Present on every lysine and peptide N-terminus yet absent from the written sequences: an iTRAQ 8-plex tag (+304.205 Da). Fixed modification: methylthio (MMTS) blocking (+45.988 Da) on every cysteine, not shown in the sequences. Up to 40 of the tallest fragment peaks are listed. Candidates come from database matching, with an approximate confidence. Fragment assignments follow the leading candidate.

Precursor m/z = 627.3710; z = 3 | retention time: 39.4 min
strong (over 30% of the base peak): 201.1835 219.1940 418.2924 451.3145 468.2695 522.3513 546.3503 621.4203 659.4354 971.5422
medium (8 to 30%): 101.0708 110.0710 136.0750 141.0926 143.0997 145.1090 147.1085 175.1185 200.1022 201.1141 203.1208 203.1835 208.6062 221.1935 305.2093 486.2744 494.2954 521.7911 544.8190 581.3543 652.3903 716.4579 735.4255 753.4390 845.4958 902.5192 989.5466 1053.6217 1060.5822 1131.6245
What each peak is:
m/z 101.0708: imm(Q)
m/z 200.1022: internal AQ
m/z 305.2093: cleaved tag
m/z 418.2924: b(1)
m/z 451.3145: y(1)
m/z 522.3513: y(2)
m/z 546.3503: b(2)
m/z 621.4203: y(3)
m/z 659.4354: b(3)
m/z 716.4579: b(4)
m/z 845.4958: b(5)
m/z 902.5192: b(6)
m/z 971.5422: b(7)-H2O
m/z 989.5466: b(7)
m/z 1060.5822: b(8)
m/z 1131.6245: b(9)
Candidate: IQLGEGSAAQVAK [high, 99%]
PTMs: only the fixed ones
Formula: C68[13C]14H142N22[15N]2O25
Monoisotopic mass: 1879.0988 Da
Mass error: -4.1 ppm
Matched intensity: 50%

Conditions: Species of origin: Triticum aestivum. Flag leaf protein extracted in SDS buffer, chloroform/methanol precipitated, trypsin digested, reduced/alkylated (TCEP/MMTS), iTRAQ 8-plex labelled and pooled; high-pH C18 fractionation into 12 fractions; nanoLC C18 on Q Exactive HF, data-dependent MS/MS. The sample: strain: near-isogenic line pair qDSI.4B.1-8; material: flag leaf; time: 7 days after anthesis; fraction: 8. Digestion: trypsin. The experiment used Q Exactive HF as its mass spectrometer.